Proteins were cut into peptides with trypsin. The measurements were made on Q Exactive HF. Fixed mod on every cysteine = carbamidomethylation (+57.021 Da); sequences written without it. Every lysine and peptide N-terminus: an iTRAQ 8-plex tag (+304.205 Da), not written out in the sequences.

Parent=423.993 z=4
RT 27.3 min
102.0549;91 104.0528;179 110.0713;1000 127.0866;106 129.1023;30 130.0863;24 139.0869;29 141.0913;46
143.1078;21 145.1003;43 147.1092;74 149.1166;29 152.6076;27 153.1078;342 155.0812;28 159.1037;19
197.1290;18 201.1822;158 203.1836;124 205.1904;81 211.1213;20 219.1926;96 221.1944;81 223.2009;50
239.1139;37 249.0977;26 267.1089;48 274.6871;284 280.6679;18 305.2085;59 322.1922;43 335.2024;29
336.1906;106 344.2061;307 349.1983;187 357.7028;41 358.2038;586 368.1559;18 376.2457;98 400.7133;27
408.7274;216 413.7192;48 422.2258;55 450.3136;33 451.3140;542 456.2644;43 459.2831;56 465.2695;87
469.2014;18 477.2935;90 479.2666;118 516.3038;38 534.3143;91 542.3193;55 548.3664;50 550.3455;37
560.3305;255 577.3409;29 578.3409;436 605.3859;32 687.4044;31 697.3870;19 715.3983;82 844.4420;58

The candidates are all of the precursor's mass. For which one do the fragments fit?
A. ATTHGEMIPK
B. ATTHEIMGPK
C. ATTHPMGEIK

Answer: B
Count of matched b and y ions: 8 for A, 11 for B and 6 for C.

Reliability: 99%
Explained peaks:
110.0713: immonium H
358.2038: b4++
451.3140: y1+
578.3409: b3+
274.6871: y2++
560.3305: b3-H2O+
349.1983: b4-H2O++
104.0528: immonium M
479.2666: b6++
127.0866: int GP-CO
376.2457: b1+
102.0549: immonium E
477.2935: b2+
715.3983: b4+
305.2085: cleaved tag
844.4420: b5+
459.2831: b2-H2O+
548.3664: y2+
267.1089: int HE
413.7192: b5-H2O++
239.1139: int TH
550.3455: a3+
605.3859: y3+
687.4044: a4+
155.0812: int GP
249.0977: int HE-H2O
697.3870: b4-H2O+
368.1559: int THE
469.2014: int TTHE